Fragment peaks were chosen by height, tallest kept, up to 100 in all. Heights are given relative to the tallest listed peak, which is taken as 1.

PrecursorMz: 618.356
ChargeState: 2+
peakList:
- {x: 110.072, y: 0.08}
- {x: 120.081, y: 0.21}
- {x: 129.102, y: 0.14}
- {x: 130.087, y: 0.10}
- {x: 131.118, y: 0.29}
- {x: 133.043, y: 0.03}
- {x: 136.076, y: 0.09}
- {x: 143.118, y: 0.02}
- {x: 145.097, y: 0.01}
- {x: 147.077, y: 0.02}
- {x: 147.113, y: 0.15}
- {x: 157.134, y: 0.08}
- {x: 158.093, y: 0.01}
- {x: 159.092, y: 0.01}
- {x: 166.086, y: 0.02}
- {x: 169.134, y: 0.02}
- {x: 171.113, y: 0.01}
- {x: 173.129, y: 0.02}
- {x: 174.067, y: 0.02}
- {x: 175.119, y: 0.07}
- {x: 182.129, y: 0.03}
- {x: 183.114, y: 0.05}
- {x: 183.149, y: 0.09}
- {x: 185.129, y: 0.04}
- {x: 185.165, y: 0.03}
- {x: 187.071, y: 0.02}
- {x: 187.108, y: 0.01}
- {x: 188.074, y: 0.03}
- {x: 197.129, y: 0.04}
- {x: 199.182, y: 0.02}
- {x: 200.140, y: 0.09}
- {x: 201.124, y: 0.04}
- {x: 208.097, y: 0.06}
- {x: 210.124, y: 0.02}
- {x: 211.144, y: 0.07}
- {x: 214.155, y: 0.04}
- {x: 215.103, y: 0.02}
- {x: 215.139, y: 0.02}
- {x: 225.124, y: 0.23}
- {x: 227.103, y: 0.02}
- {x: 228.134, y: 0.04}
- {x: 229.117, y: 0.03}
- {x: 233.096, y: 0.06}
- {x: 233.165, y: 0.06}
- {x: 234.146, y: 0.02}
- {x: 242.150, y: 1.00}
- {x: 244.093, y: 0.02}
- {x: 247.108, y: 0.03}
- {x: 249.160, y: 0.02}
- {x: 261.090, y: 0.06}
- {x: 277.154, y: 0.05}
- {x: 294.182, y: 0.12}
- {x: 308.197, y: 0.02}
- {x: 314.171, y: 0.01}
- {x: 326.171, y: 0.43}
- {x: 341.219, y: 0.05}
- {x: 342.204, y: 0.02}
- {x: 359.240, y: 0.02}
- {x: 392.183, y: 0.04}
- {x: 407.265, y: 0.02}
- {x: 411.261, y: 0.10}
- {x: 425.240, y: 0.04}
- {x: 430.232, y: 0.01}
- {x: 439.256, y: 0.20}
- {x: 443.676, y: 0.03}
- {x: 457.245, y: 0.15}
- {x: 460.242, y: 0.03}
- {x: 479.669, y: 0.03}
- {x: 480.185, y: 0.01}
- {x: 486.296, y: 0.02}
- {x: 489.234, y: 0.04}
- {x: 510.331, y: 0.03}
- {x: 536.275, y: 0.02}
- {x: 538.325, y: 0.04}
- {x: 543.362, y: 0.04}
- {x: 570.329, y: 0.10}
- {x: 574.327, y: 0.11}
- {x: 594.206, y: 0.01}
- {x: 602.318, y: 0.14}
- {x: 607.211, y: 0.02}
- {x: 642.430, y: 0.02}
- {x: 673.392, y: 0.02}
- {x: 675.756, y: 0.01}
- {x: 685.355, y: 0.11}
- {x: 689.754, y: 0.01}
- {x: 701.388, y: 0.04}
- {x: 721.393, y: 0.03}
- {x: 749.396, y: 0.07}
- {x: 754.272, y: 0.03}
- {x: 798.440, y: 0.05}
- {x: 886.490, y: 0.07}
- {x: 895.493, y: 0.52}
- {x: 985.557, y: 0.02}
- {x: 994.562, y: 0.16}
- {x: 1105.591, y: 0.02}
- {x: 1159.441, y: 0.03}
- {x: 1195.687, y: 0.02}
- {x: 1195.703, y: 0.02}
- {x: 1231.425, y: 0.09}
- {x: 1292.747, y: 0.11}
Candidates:
  IQVPLDLYFK, 0.99
Mods: none
Intensity explained: 64%
Backbone bonds with an ion: 8 of 9
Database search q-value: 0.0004
Specificity: one end was not made by the enzyme
Order not fixed by the main ion series: I1-Q2
Peak identities:
* 120.08 = immonium F
* 129.10 = y1-H2O
* 130.09 = y1-NH3
* 136.08 = immonium Y
* 147.11 = y1
* 169.13 = internal VP-CO
* 183.15 = internal PL-CO
* 197.13 = internal VP
* 200.14 = internal QV-CO
* 201.12 = internal LD-CO
* 211.14 = internal PL
* 214.16 = a2
* 225.12 = b2-NH3
* 228.13 = internal QV
* 229.12 = internal LD
* 242.15 = b2
* 277.15 = y2-NH3
* 294.18 = y2
* 326.17 = internal PLD
* 341.22 = b3
* 342.20 = internal LDL
* 392.18 = internal DLY
* 425.24 = internal VPLD
* 439.26 = internal PLDL
* 457.25 = y3
* 570.33 = y4
* 602.32 = internal PLDLY
* 685.36 = y5
* 798.44 = y6
* 895.49 = y7
* 994.56 = y8
* 1105.59 = y9-NH3

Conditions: The study covers Spodoptera frugiperda and Trichoplusia ni. The sample: strain: Sf21; material: cells; extract: tryptic peptides, high pH reversed-phase prefractionated; method: MaxQuant Andromeda peak list, HCD FTMS. Digestion protease: trypsin. Note that fragments of known charge are reported as if singly charged.